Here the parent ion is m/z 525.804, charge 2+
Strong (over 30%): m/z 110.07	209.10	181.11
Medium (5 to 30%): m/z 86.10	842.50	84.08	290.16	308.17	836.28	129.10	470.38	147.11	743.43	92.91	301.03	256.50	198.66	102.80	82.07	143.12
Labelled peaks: [(84.08, "imm(K-NH3)"), (86.10, "imm(L/I)"), (110.07, "imm(H)"), (129.10, "y1-H2O"), (147.11, "y1"), (181.11, "a2"), (209.10, "b2"), (290.16, "b3-H2O"), (308.17, "b3"), (743.43, "y7"), (842.50, "y8")]
Top hit: HAVLAGQNLK (0.90)
PTMs: none; Chemical formula: C46H79N15O13; Matched intensity: 77%; Backbone bonds with an ion: 3 of 9; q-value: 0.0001; Source protein: Protein translocase subunit SecA (secA, A0A0K2G7Q5); Location: 673-682; Measured neutral mass: 1049.593 Da; Order not fixed by the main ion series: H1-A2, L4-L9

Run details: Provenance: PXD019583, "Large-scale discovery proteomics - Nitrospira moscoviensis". Material from Nitrospira moscoviensis was analysed. The sample: run type: fraction series; strain: M-1; genome: NZ_CP011801.1; material: cells; medium: NOB mineral salts medium with nitrite; setting: membrane bioreactor, steady state; extract: soluble protein fraction, high pH reversed-phase fractionated; fraction: high pH fraction 4. Cleaved with trypsin. Acquisition instrument: Q Exactive.